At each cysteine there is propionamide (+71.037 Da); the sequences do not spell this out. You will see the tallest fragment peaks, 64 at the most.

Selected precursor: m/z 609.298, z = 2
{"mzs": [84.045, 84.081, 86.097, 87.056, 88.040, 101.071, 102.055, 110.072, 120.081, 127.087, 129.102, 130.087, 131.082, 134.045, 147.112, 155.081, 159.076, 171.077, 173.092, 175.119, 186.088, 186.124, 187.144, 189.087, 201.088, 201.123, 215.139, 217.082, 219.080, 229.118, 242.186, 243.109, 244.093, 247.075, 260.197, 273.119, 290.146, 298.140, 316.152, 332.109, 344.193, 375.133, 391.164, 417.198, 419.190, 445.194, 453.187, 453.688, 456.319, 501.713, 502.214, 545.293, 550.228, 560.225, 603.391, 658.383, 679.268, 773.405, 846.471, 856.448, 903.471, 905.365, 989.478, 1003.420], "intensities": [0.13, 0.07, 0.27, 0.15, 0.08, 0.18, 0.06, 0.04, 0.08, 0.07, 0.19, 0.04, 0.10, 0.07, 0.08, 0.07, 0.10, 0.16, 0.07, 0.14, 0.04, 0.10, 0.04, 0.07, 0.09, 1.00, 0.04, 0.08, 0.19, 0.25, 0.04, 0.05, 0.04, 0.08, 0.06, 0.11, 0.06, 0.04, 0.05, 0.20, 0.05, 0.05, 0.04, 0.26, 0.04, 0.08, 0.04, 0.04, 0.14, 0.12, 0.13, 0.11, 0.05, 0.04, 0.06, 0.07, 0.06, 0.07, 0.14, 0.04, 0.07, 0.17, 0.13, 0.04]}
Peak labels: 84.05 is immonium E-H2O | 84.08 is immonium K-NH3 | 86.10 is immonium L/I | 88.04 is a1 | 102.06 is immonium E | 134.05 is y1 | 201.12 is a2 | 229.12 is b2 | 298.14 is b3-H2O | 316.15 is b3 | 332.11 is internal SED | 417.20 is y4 | 445.19 is b4 | 545.29 is y5 | 560.23 is b5 | 658.38 is y6 | 773.41 is y7 | 989.48 is y9
What it could be:
1. DISEDLKPSVD (0.99)
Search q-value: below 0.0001; Protein: Transmembrane protein 245 (TMEM245, A0A3Q1LJP7); Species: Bos taurus; Neutral mass: 1216.581 Da; Stretches of unproven order: D1-I2, P8-V10
Probably co-isolated: DMQFGGQGPPEEMEDR/3 at m/z 608.25, with 175.12 is y1 | 247.08 is b2 | 290.15 is y2 | 375.13 is b3 | 419.19 is y3 | 550.23 is y4 | 679.27 is y5 | 905.37 is y7

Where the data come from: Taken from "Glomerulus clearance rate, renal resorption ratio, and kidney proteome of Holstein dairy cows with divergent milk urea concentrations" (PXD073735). Species of origin: Bos taurus. Sample details: strain: German Holstein; material: kidney cortex and medulla; medium: total mixed ration, 15% crude protein. The proteins underwent trypsin digestion. The peptides were measured on Q Exactive HF.